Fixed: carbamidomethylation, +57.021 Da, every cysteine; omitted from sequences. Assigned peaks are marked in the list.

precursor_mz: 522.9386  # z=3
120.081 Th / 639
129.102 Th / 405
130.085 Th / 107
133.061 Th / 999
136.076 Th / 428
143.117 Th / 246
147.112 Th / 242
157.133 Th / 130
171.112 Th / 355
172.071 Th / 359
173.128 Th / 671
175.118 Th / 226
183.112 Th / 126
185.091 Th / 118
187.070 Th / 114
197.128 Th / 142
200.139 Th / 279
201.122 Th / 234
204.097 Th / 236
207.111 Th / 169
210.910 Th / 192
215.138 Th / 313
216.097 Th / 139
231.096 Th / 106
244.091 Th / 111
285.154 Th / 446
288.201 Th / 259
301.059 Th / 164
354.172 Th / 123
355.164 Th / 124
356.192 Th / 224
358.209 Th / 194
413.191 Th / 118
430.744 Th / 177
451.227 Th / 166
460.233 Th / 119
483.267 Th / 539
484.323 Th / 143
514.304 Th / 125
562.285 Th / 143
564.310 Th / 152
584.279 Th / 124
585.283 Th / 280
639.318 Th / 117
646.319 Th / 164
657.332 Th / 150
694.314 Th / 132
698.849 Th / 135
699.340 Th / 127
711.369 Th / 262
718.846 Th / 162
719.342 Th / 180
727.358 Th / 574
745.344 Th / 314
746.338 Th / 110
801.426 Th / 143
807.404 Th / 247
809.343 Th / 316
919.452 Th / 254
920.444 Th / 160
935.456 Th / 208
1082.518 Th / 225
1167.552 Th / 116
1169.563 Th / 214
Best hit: no reliable match
Precursor neutral mass: 1565.794 Da

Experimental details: The sample material stems from Arabidopsis thaliana. The sample: strain: Col-0; genotype: wild type; material: thylakoid grana fraction. The digesting enzyme was trypsin. Fragmentation by HCD; spectra measured on Q Exactive.